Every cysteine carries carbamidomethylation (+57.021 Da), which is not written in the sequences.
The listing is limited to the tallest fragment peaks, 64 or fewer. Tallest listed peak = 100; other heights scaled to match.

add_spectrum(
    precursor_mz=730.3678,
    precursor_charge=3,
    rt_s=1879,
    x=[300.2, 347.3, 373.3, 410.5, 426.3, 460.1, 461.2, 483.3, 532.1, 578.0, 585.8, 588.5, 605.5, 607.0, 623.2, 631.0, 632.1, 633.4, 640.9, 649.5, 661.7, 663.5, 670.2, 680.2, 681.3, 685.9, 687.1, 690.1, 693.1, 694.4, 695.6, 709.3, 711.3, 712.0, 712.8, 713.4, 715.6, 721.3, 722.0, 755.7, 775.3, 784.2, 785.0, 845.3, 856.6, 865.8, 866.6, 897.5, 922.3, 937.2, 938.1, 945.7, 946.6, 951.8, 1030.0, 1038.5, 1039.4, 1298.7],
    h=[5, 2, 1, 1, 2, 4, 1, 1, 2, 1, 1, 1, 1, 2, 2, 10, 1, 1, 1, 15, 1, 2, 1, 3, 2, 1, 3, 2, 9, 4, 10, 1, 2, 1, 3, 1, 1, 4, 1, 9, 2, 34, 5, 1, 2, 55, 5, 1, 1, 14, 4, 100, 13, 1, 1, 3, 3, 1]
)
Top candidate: IWCYGPDNRGPNVVVDVTK
Conf.: 90%
Precursor mass error: +3.7 ppm
Bonds covered: 7 of 18
Protein match: Elongation factor 2 (Tb10.70.2650, Q38BE4)
Location: 637-655
Precursor neutral mass: 2188.082 Da
Fragment assignments:
y3: 347.3
y12++: 649.5
y14++: 755.7
y15++: 784.2
y16++: 865.8
y17++: 945.7
y17+++: 631.0
y18++: 1038.5
y18+++: 693.1
b2: 300.2
b3: 460.1
b4: 623.2
b5: 680.2
b3 isotope: 461.2

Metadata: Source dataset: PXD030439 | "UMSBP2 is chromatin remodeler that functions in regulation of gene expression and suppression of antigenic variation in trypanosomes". Source species: Trypanosoma brucei. The sample: material: cell lysate; treatment: affinity pull-down with TbUMSBP2 bait; extract: high-salt eluate, SDS-PAGE gel band, tryptic digest. Enzymatic digestion was performed using trypsin. The mass spectrometer used was LTQ Orbitrap, with CID as the fragmentation method. Low-resolution MS/MS; allow 0.5 m/z on fragment masses.